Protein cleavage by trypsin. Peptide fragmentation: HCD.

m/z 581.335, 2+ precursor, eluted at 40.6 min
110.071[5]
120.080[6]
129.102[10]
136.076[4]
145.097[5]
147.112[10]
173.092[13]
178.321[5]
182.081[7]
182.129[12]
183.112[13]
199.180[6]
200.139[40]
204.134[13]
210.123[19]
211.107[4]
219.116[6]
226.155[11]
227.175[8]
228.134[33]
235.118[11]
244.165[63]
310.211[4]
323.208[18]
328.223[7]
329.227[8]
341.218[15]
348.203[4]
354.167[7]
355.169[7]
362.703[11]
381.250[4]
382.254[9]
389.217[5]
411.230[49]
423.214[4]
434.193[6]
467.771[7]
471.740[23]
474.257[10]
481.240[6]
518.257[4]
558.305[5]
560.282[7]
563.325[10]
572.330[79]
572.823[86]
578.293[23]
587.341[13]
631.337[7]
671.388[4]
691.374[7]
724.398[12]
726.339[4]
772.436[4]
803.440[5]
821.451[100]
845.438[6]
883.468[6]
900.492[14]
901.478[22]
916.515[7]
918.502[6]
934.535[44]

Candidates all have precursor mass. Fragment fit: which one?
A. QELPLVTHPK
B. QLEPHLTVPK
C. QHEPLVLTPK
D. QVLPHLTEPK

D - QVLPHLTEPK. Matched fragment ions of the b and y series: 3 for A, 3 for B, 3 for C and 13 for D.

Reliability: 99%
Fragment assignments:
* 821.451 = y7
* 572.823 = prec-NH3^2+
* 572.330 = prec-H2O^2+
* 244.165 = y2
* 411.230 = y7^2+
* 934.535 = y8
* 200.139 = a2
* 228.134 = b2
* 578.293 = int PHLTE
* 901.478 = b8-NH3
* 210.123 = b2-H2O
* 323.208 = b3-H2O
* 341.218 = b3
* 900.492 = b8-H2O
* 587.341 = y5
* 724.398 = y6
* 235.118 = int PH
* 226.155 = y2-H2O
* 362.703 = y6^2+
* 129.102 = y1-H2O
* 147.112 = y1
* 474.257 = y4
* 467.771 = y8^2+
* 481.240 = int HLTE
* 918.502 = b8
* 558.305 = b5-NH3
* 803.440 = y7-H2O
* 110.071 = imm. H
* 211.107 = b2-NH3
* 310.211 = int VLP
* 671.388 = b6-NH3
* 348.203 = int LPH
* 772.436 = b7-NH3